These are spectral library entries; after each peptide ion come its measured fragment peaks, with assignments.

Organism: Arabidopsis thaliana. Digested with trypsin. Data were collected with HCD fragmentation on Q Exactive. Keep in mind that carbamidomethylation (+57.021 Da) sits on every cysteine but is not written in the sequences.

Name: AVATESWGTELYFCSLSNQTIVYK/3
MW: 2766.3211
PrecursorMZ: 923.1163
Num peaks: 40
226.240 27
226.256 30
242.150 20 b3+
308.107 10 FC internal
310.176 81 y2+
325.187 9 b4-H2O+
343.197 12 b4+
404.214 17
409.245 73 y3+
429.246 12
454.230 9 b5-H2O+
472.242 15 b5+
522.330 18 y4+
559.275 10 b6+
623.377 21 y5+
654.812 11
727.343 12 b7-H2O+
730.870 10
742.382 10
745.354 10 b7+
751.437 11 y6+
766.872 19
865.479 31 y7+
867.432 10
871.067 11
891.126 13
952.510 100 y8+
976.457 10
1014.456 14 b10-H2O+
1032.464 22 b10+
1065.599 26 y9+
1123.528 14
1127.534 13 b11-H2O+
1145.552 34 b11+
1152.627 49 y10+
1290.600 15 b12-H2O+
1308.609 24 b12+
1312.657 41 y11+
1459.724 29 y12+
1622.790 11 y13+
Probability correct: 99%